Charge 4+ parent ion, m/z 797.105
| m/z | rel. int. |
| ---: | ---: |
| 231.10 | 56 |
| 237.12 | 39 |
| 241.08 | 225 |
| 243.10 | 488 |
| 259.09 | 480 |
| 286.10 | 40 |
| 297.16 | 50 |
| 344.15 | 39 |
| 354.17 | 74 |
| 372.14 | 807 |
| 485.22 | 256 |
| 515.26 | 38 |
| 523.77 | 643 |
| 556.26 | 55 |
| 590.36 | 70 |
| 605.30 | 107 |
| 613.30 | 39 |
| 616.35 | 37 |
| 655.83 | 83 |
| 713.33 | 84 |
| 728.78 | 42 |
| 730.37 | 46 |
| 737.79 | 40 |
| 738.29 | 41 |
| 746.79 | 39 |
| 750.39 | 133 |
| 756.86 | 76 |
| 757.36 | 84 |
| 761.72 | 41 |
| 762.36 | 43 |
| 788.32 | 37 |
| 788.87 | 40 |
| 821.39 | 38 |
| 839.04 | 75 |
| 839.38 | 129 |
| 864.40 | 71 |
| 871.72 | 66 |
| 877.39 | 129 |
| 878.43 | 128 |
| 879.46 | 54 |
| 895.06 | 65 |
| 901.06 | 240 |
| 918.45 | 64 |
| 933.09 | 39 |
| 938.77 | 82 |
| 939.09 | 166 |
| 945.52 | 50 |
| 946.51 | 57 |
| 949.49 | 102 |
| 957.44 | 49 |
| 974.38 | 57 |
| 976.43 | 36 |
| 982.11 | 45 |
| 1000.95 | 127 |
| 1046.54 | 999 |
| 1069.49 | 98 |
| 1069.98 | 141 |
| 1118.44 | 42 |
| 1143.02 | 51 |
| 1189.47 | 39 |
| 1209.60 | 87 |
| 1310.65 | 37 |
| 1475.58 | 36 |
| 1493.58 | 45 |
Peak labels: 231.10 = int(TE), 241.08 = int(EE-H2O), 243.10 = b2+, 259.09 = int(EE), 297.16 = int(PAQ), 344.15 = a3+, 372.14 = b3+, 485.22 = b4+, 515.26 = y9-NH3++, 523.77 = y9++, 556.26 = b5+, 590.36 = y5+, 605.30 = y10++, 655.83 = y11++, 750.39 = y6+, 756.86 = y13++, 757.36 = y13++ M+1, 839.04 = y23+++, 839.38 = y23+++ M+1, 864.40 = y16++, 877.39 = y24+++, 901.06 = y25+++, 949.49 = y8+, 957.44 = y18++, 1000.95 = y19++, 1046.54 = y9+, 1069.49 = y20++, 1069.98 = y20++ M+1, 1143.02 = y21++, 1209.60 = y10+, 1310.65 = y11+
Proposed peptide: [Acetyl]-AEELADTEFHSGESGASDTYPAQC[Carbamidomethyl]SSLRK
ID confidence: 99%
Intensity explained: 77%; Backbone bonds with an ion: 17 of 28; Protein match: Eukaryotic translation initiation factor 5A (NEMVEDRAFT_v1g176002, A7T0N1); Location: 2-30; Measured neutral mass: 3184.391 Da; Order not fixed by the main ion series: A1-E2, T7-E8, G12-E13, S14-A16, S17-D18, A22-Q23, S25-K29

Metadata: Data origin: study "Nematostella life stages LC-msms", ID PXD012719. Sample from Nematostella vectensis. Proteins were cut into peptides with trypsin. Instrument: Q Exactive; fragmentation: HCD.